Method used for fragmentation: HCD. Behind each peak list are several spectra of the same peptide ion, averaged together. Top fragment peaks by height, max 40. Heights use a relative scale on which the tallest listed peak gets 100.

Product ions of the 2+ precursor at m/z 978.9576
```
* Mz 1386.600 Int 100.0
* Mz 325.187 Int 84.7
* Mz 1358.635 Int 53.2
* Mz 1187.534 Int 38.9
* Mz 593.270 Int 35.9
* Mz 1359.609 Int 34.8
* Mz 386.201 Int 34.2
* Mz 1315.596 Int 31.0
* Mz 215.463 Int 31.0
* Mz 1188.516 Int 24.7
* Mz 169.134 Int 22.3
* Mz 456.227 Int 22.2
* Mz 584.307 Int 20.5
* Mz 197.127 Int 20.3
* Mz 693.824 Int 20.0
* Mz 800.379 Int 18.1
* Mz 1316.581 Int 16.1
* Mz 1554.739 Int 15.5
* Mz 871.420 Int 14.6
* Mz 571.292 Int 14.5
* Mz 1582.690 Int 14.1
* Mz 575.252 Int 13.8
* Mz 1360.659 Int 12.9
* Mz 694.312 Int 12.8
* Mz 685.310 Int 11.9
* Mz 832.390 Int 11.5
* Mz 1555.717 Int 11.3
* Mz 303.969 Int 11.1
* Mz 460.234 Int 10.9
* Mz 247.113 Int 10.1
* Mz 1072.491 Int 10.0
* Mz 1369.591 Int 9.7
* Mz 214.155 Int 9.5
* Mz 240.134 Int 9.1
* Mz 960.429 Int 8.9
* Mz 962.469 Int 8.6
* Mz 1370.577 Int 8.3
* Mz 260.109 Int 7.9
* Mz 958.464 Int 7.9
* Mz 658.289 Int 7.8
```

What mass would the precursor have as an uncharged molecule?
1955.901 Da. Working: subtract the proton mass 1.00728 from the m/z, then multiply by 2.

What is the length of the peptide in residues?
A total of 18 residues.

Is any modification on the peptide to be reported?
No, nothing to report.

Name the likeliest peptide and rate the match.
1. NRLAESEASNDQAPVQMP	0.99

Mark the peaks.
247.113 y(2); 325.187 internal PVQ; 456.227 y(4)-H2O; 571.292 y(5); 584.307 b(5); 658.289 b(12)++; 685.310 b(13)-NH3++; 693.824 b(13)++; 800.379 b(7); 871.420 b(8); 958.464 b(9); 1072.491 b(10); 1187.534 b(11); 1315.596 b(12); 1316.581 b(12) 13C; 1358.635 a(13); 1369.591 b(13)-NH3; 1370.577 b(13)-NH3 13C; 1386.600 b(13); 1554.739 a(15); 1555.717 y(15)-H2O; 1582.690 b(15)

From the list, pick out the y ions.
y2 and y5.

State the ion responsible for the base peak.
m/z 1386.600 is assigned as b(13), that is, the first 13 residues (NRLAESEASNDQA), charge 1+.